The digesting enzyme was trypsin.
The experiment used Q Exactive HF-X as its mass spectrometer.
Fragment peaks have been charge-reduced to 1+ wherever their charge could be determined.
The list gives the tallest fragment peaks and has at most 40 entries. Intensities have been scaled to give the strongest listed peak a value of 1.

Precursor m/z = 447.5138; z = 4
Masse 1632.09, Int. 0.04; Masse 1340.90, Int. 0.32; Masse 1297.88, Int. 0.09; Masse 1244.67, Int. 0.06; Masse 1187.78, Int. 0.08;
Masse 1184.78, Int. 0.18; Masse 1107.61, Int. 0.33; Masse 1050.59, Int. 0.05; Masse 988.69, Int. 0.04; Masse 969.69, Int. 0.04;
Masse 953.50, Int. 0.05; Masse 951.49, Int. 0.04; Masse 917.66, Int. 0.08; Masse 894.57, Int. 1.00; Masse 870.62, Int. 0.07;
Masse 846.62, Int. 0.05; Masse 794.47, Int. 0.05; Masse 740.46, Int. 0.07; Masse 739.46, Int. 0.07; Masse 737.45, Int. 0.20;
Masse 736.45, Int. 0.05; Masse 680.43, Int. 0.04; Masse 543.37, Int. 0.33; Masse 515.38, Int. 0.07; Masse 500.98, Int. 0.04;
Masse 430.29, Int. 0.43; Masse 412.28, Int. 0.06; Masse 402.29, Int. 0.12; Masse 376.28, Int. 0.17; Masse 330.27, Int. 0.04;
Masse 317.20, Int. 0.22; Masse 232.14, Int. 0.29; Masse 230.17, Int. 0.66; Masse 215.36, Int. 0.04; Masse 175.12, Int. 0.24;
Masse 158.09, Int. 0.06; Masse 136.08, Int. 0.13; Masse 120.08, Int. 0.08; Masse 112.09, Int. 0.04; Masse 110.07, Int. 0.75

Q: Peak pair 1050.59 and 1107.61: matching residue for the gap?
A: The residue matching the gap of 57.02 is glycine (G), residue mass 57.02.

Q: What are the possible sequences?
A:
- (+229.16)-SIIHGGAAFK(+229.16)DGR [confident, 99%]

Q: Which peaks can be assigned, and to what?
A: y(1) = 175.12 | y(2) = 232.14 | y(8) = 1050.59 | y(9) = 1107.61 | y(10) = 1244.67 | b(1) = 317.20 | b(2) = 430.29 | b(3) = 543.37 | b(4) = 680.43 | b(5) = 737.45 | b(6) = 794.47 | y(1)-NH3 = 158.09 | b(2)-H2O = 412.28 | a(2) = 402.29 | a(3) = 515.38 | immonium H = 110.07 | immonium R-NH3 = 112.09 | immonium F = 120.08 | cleaved tag = 230.17

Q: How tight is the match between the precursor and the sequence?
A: The expected m/z is 447.5137, making the error +0.3 ppm.

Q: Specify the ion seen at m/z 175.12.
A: You are looking at y(1) at m/z 175.12, which corresponds to the last residue (R), charge 1+.

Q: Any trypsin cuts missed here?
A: 1 left uncut: after K10.

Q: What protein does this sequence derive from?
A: Partitioning defective 3 homolog B (PARD3B, Q8TEW8), residues 531 to 543.